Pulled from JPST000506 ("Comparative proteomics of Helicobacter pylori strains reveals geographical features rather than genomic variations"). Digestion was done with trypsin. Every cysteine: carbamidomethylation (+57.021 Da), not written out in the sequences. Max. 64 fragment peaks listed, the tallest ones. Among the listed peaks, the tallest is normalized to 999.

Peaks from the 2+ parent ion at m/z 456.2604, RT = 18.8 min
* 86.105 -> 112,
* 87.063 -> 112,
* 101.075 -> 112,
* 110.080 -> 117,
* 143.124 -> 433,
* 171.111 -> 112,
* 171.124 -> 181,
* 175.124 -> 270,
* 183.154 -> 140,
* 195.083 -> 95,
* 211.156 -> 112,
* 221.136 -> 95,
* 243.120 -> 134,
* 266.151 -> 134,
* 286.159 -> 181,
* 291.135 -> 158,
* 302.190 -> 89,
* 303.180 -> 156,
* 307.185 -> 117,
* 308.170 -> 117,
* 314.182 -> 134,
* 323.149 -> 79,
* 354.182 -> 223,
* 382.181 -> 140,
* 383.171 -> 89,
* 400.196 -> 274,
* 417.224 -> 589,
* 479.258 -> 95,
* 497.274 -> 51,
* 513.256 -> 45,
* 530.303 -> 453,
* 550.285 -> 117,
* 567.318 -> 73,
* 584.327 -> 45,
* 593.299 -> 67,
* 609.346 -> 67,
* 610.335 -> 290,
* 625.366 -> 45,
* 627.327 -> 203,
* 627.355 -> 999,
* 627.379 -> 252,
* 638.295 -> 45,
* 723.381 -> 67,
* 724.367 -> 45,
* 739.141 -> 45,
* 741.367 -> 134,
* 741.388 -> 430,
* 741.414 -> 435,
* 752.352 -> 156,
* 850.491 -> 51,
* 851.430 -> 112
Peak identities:
* 303.180 = y2
* 417.224 = y3
* 530.303 = y4
* 627.355 = y5
* 314.182 = y5^2
* 741.388 = y6
* 171.111 = b2
* 609.346 = b6
* 400.196 = y3-NH3
* 610.335 = y5-NH3
* 724.367 = y6-NH3
First choice: AVNPLNQR
Chance of being right: 0.99
Modified residues: none; Calculated monoisotopic mass: 910.4985 Da; Error: +8.5 ppm; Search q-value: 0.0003; From protein: Isoleucine--tRNA ligase (ileS, A0AB36KEI9); Residues: 297-304; Taxon: Helicobacter pylori; Observed mass: 910.506 Da; Residues the ladder does not order: A1-V2, Q7-R8